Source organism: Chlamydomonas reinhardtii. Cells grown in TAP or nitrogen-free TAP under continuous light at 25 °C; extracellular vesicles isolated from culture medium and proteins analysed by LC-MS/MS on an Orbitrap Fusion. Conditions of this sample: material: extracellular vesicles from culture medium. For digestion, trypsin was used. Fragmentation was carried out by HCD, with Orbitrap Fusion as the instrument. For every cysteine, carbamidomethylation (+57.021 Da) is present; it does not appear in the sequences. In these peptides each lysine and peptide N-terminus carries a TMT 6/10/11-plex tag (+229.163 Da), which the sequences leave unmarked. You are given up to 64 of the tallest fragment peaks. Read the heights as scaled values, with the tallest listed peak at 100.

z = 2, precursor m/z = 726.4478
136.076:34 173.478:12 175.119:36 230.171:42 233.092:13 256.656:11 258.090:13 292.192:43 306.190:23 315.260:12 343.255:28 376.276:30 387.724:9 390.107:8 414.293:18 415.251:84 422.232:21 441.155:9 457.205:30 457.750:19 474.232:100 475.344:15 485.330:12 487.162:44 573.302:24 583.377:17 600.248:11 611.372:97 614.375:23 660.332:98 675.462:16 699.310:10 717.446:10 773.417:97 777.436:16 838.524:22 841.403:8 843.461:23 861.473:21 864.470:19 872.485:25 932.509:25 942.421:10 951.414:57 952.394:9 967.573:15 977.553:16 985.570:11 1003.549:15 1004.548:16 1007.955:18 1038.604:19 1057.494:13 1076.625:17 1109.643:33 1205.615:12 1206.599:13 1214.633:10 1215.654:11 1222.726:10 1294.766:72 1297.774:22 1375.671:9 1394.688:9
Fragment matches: 376.276 (y1 +K), 475.344 (y2 +V), 675.462 (y4 +SI), 838.524 (y5 +Y), 967.573 (y6 +E), 1038.604 (y7 +A), 1109.643 (y8 +A), 343.255 (b1 +L), 414.293 (b2 +A), 485.330 (b3 +A), 614.375 (b4 +E), 777.436 (b5 +Y), 864.470 (b6 +S), 977.553 (b7 +I), 1076.625 (b8 +V), 315.260 (a1), 717.446 (p-H2O^2+), 136.076 (imm. Y), 230.171 (intact tag)
Call: LAAEYSIVK (0.99)
Mods: only the fixed ones
Calculated mass: 1450.8801 Da
Mass error: +0.6 ppm
Intensity explained: 24%
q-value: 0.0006